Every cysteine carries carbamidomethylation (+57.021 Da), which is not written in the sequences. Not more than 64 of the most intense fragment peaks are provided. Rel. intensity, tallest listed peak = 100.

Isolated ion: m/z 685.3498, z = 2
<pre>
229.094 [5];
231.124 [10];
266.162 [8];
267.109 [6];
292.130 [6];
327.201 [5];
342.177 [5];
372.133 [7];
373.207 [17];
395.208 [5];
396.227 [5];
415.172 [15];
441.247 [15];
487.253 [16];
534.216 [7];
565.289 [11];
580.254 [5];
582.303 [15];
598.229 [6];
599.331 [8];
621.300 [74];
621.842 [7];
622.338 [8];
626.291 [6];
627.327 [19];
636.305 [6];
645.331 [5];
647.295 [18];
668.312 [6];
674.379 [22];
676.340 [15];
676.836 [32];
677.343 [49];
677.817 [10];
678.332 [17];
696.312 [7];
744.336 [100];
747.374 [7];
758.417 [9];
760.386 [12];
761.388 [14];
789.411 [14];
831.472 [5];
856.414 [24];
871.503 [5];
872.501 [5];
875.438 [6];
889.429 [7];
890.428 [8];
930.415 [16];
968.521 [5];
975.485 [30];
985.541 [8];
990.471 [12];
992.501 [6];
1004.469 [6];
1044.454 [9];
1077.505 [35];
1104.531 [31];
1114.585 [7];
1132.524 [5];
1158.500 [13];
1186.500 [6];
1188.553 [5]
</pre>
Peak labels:
| m/z | ion |
|---|---|
| 674.379 | y6+ |
| 789.411 | y7+ +D |
| 975.485 | y8+ +W |
| 1104.531 | y9+ +E |
| 621.300 | y10++ +H |
| 266.162 | b2+ +KH |
| 395.208 | b3+ +E |
| 696.312 | b5+ +WD |
| 668.312 | a5+ |
| 676.340 | parent-H2O++ |
| 676.836 | parent-NH3++ |
| 677.343 | parent-NH3++ iso1 |
Sequences that fit:
- KHEWDSIALDR (prob. 0.98)
Molecular formula: C60H92N18O19
Calculated mass: 1368.6786 Da
Mass error: +4.7 ppm
Backbone bonds with an ion: 5 of 10
Observed mass: 1368.685 Da
Residues the ladder does not order: S6-R11
Looks chimeric with: VINNWPCNPEK (2+, m/z 685.83): b3+ 327.201, y3+ 373.207, b4+ 441.247, y4+ 487.253, b5+ 627.327, y6+ 744.336, y7+ 930.415, y8+ 1044.454, y9+ 1158.500

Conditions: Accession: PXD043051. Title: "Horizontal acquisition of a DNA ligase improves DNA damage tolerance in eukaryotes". This sample is of Adineta vaga origin. Conditions of this sample: material: whole animal soluble protein extract. Protease for the digest: trypsin. The instrument in this experiment was timsTOF Pro.